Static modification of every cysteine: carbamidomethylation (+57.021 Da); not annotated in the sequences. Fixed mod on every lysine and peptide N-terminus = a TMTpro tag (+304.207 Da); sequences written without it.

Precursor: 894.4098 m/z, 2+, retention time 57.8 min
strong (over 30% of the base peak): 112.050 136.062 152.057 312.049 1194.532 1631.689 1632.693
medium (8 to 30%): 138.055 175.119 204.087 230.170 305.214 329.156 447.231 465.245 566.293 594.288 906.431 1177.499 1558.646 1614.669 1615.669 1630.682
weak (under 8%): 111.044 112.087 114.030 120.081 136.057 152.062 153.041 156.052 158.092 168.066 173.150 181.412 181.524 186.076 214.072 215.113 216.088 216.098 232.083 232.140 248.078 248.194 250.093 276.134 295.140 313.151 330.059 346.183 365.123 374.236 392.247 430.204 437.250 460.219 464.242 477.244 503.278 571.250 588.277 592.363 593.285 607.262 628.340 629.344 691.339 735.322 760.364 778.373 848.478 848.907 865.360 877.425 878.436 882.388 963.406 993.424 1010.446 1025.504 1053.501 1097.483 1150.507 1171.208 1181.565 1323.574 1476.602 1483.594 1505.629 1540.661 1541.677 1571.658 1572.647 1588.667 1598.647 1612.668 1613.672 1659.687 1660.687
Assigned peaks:
ion	m/z
R-NH3 immonium	112.087
F immonium	120.081
y_1-NH3	158.092
y_1	175.119
y_2-NH3	215.113
y_2	232.140
int(PSQ-H2O)	295.140
whole tag	305.214
int(PSQ)	313.151
y_3-NH3	329.156
y_3	346.183
y_4-NH3	430.204
a_1	437.250
y_4	447.231
int(PSQF)	460.219
b_1	465.245
a_2	566.293
int(PSQFQ)	588.277
b_2	594.288
y_5	607.262
b_3	691.339
y_6	735.322
b_4-H2O	760.364
b_4	778.373
y_7-NH3	865.360
a_5	878.436
y_7	882.388
b_5	906.431
y_8-NH3	993.424
y_8	1010.446
a_6	1025.504
b_6	1053.501
y_9	1097.483
y_10-NH3	1177.499
b_7	1181.565
y_10	1194.532
y_11	1323.574
What it could be:
#1 CEPSQFQCTNGR | 99%
Mods: only the fixed ones
Mass error: -0.1 ppm
Explained intensity: 31%
Protein match: Very low-density lipoprotein receptor (VLDLR, P98155)
Residues: 33-44
Taxon: Homo sapiens
Neutral mass: 1786.805 Da
Residues whose order the peaks leave open: none

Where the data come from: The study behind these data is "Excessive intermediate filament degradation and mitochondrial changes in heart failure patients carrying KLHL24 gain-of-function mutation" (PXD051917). Organism: Homo sapiens. The protein sample was treated with trypsin for digestion. Data were collected with HCD fragmentation on Orbitrap Exploris 480.